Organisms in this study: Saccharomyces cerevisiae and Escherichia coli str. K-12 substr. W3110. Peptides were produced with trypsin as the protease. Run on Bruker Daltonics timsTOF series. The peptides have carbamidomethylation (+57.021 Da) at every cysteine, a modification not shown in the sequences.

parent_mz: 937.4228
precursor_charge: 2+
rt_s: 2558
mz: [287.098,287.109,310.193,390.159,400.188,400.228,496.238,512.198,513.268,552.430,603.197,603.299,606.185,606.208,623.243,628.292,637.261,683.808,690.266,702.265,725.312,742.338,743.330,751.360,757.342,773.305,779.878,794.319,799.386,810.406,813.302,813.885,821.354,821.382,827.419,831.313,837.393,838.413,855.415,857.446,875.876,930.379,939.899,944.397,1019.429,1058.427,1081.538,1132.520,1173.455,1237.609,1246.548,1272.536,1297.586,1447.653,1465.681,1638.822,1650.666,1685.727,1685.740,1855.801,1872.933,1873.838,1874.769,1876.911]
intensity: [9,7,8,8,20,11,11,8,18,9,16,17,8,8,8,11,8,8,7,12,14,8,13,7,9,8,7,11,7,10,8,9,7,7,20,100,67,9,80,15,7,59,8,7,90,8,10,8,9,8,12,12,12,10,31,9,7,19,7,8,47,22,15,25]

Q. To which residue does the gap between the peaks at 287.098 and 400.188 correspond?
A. Here the gap is 113.090, a match for leucine or isoleucine (L/I) with its residue mass of 113.084.

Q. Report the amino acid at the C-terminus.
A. A, that is, alanine.

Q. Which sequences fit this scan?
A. NDGLIDNLPQGCCVEVA
Confidence in the match: 99%

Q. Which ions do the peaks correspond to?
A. 1019.429 (y9); 855.415 (b8); 1873.838 (parent); 400.188 (b4); 1685.727 (b15); 513.268 (b5); 725.312 (b7-17); 1246.548 (y11); 1297.586 (b12); 628.292 (b6); 794.319 (y7); 496.238 (b5-17); 287.098 (b3); 1132.520 (y10); 742.338 (b7)

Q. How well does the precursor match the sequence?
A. The theoretical m/z is 937.4246, which gives an error of -1.9 ppm.

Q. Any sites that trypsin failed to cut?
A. None present.

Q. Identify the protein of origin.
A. Alpha-galactosidase (melA, P06720, Escherichia coli), residues 349 to 365.